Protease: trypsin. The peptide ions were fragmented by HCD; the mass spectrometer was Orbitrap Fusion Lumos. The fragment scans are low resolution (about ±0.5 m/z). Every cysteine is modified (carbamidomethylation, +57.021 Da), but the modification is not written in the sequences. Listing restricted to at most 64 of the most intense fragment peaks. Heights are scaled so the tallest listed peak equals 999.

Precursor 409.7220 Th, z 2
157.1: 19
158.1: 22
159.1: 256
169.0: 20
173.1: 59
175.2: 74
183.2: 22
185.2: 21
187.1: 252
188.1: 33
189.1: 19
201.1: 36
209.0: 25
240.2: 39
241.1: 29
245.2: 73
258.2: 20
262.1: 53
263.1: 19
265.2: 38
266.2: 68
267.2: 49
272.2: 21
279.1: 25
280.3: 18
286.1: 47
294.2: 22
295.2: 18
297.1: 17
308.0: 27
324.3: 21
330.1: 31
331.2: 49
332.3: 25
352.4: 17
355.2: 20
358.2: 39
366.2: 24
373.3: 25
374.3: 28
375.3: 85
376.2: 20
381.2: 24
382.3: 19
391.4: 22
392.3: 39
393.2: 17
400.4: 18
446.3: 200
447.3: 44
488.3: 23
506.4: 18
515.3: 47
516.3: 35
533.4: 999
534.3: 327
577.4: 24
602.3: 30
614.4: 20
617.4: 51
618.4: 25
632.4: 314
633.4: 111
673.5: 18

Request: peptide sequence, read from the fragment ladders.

The precursor is at m/z 409.7220, its charge is 2+, and its neutral mass is 817.429 Da.

Stepping through the y ions from the C-terminus, beginning from water plus a proton (19.018):
y1 175.2: +156.2 = R
y2 262.1: +86.9 = S
y3 375.3: +113.2 = L/I
y4 446.3: +71.0 = A
y5 533.4: +87.1 = S
y6 632.4: +99.0 = V
Difference between MH+ and the last y ion: 186.0 = tentatively W, or A + D, or E + G, or S + V, order unknown

In the b series, reading runs from the N-terminus and begins at a proton (1.007):
b ion 187.1: +186.1 = tentatively W, or A + D, or E + G, or S + V, order unknown
b ion 286.1: +99.0 = V
b ion 373.3: +87.2 = S

Together the steps give <gap 186.1>VSALSR, with each open stretch written as its mass. Leu and Ile weigh the same, so both are written L.

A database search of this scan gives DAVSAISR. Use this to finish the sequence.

DA weighs 186.064, for the gap of 186.1.
Calculated mass 817.429 Da; observed 817.429 Da.

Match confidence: 0.99
Matched peaks: 158.1 y1-NH3+, 159.1 a2+, 169.0 b2-H2O+, 175.2 y1+, 187.1 b2+, 245.2 y2-NH3+, 262.1 y2+, 286.1 b3+, 355.2 b4-H2O+, 358.2 y3-NH3+, 373.3 b4+, 375.3 y3+, 376.2 y3+ isotope, 446.3 y4+, 447.3 y4+ isotope, 515.3 y5-H2O+, 533.4 y5+, 534.3 y5+ isotope, 614.4 y6-H2O+, 632.4 y6+, 633.4 y6+ isotope